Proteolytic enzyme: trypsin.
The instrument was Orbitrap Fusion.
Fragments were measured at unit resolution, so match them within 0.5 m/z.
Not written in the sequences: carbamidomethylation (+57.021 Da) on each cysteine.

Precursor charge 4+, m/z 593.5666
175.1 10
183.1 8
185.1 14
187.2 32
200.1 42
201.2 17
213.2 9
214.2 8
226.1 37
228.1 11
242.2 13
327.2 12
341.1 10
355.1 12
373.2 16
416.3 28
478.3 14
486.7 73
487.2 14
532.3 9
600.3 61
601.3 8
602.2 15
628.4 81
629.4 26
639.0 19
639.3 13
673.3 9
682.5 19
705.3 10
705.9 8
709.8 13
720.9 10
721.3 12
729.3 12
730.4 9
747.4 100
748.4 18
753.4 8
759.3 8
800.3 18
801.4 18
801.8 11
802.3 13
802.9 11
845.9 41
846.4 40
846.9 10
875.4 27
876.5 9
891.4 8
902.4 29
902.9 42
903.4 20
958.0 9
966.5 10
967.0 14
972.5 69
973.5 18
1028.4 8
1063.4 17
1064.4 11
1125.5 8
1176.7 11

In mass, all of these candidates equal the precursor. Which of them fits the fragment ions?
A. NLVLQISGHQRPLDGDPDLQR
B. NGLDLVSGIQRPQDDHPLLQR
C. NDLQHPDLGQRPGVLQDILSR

Candidate A.

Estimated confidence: 99%
Peak labels:
175.1 y1
200.1 a2
228.1 b2
327.2 b3
416.3 y3
486.7 b13+++
602.2 y16+++
628.4 y5
629.4 y5 isotope
682.5 y18+++
705.3 y12++
729.3 b13++
753.4 y20+++
800.3 y7
845.9 y15++
902.9 y16++
967.0 y17++
1028.4 y9
1125.5 y10